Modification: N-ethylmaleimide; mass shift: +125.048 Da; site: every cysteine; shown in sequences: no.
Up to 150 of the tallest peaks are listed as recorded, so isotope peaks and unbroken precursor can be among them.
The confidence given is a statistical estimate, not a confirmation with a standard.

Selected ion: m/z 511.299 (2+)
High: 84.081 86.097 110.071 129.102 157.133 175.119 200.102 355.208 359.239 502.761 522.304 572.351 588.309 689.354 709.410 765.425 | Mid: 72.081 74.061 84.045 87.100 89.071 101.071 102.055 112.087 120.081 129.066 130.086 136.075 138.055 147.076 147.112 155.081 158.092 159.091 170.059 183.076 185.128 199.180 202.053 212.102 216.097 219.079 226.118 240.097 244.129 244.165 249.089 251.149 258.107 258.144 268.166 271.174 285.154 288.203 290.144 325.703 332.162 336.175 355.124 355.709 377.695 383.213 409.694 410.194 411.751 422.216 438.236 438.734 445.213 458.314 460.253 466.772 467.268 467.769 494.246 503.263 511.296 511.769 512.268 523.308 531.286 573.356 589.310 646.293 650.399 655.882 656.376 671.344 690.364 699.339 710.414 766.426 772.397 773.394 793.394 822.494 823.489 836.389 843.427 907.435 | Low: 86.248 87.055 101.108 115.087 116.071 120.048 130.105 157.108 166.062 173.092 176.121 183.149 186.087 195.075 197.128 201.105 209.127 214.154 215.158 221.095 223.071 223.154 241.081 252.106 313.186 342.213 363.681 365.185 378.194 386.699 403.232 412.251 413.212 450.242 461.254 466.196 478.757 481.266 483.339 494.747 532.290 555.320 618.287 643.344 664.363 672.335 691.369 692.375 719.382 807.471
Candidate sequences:
- AQIHNGILR, 99%
Theoretical neutral mass: 1020.5829 Da
Explained intensity: 34%
Backbone bonds with an ion: 5 of 8
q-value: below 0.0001
Source protein: Heparan sulfate proteoglycan 2 (Hspg2, F1LTJ5)
Taxon: Rattus norvegicus
Neutral mass: 1020.583 Da
Order not fixed by the main ion series: A1-Q2, N5-I7
Peak labels: 175.12 y1, 288.20 y2, 572.35 y5, 709.41 y6, 355.21 y6²⁺, 822.49 y7, 411.75 y7²⁺, 200.10 b2, 313.19 b3, 450.24 b4, 157.11 y1-H2O, 158.09 y1-NH3, 271.17 y2-NH3, 555.32 y5-NH3, 467.27 y8-NH3²⁺, 183.08 b2-NH3, 511.30 p²⁺, 285.15 internal NGI, 422.22 internal IHNG, 84.05 imm(Q-NH3), 86.10 imm(L/I), 87.06 imm(N), 101.07 imm(Q), 110.07 imm(H), 112.09 imm(R-NH3), 87.10 imm(L/I) iso1, 176.12 y1 iso1, 201.11 b2 iso1, 355.71 y6²⁺ iso1, 412.25 y7²⁺ iso1, 467.77 y8-NH3²⁺ iso1, 573.36 y5 iso1, 710.41 y6 iso1
Probably co-isolated: LAM[Oxidation]TGAGIDR, charge 2, m/z 510.76; its peaks: 185.13 b2, 290.14 y2, 332.16 b3, 403.23 y3, 460.25 y4, 531.29 y5, 588.31 y6, 618.29 b7, 689.35 y7, 836.39 y8, 907.44 y9

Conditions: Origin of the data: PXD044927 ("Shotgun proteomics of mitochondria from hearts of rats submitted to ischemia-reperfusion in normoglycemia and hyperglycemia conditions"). Sample from Rattus norvegicus. Sample details: material: cardiac mitochondria; treatment: ex vivo ischemia-reperfusion; medium: hyperglycemic Krebs-Henseleit buffer. Proteolysis was carried out with trypsin. Instrument of acquisition: Q Exactive HF.